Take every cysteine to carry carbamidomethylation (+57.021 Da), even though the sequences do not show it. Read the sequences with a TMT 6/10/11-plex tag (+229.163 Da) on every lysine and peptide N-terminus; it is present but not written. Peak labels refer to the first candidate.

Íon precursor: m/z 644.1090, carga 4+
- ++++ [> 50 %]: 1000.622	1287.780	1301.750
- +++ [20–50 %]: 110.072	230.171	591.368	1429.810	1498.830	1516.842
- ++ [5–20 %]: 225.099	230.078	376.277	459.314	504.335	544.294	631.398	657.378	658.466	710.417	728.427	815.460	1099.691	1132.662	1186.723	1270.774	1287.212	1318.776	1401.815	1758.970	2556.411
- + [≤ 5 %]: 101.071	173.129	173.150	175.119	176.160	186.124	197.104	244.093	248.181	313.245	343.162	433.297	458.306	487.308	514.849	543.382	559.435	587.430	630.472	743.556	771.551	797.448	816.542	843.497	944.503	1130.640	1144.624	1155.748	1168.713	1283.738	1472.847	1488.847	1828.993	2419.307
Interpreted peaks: y1 +K = 376.277 | y2 +Q = 504.335 | y3 +S = 591.368 | y4 +H = 728.427 | y5 +S = 815.460 | y6 +E = 944.503 | y8 +SL = 1144.624 | b1 +K = 587.430 | b2 +A = 658.466 | b3 +L = 771.551 | b6 +GGD = 1000.622 | b7 +V = 1099.691 | b8 +S = 1186.723 | b9 +D = 1301.750 | b10 +Q = 1429.810 | b11 +S = 1516.842 | b13 +LE = 1758.970 | y2-NH3 = 487.308 | y4-H2O = 710.417 | y5-H2O = 797.448 | b8-H2O = 1168.713 | b9-H2O = 1283.738 | b11-H2O = 1498.830 | a1 = 559.435 | a2 = 630.472 | a3 = 743.556 | a10 = 1401.815 | a11 = 1488.847 | parent++ = 1287.212 | int. SH-CO = 197.104 | int. SH = 225.099 | int. GGD = 230.078 | int. DQ = 244.093 | int. LGGD = 343.162 | imm(Q) = 101.071 | imm(H) = 110.072 | tag ion = 230.171
Interpretation: KALGGDVSDQSLESHSQK, 0.99
Elemental formula: C101[13C]12H188N27[15N]3O37
Calculated mass: 2572.4065 Da
Precursor mass error: +0.1 ppm
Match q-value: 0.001
Protein's organism: Homo sapiens

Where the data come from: Organism of origin: Homo sapiens. Sample conditions: strain: iPSC line with NKX2-1 GFP and SFTPC tdTomato reporters; material: iPSC-derived alveolar epithelial type 2 cells; genotype: doxycycline-inducible KRAS G12D in AAVS1; extract: whole proteome; tmt mix: doxycycline vs vehicle. The protease here was trypsin. Analysis was carried out on Q Exactive HF-X. Processing: isotope clusters collapsed and converted to charge 1; other peaks left as measured.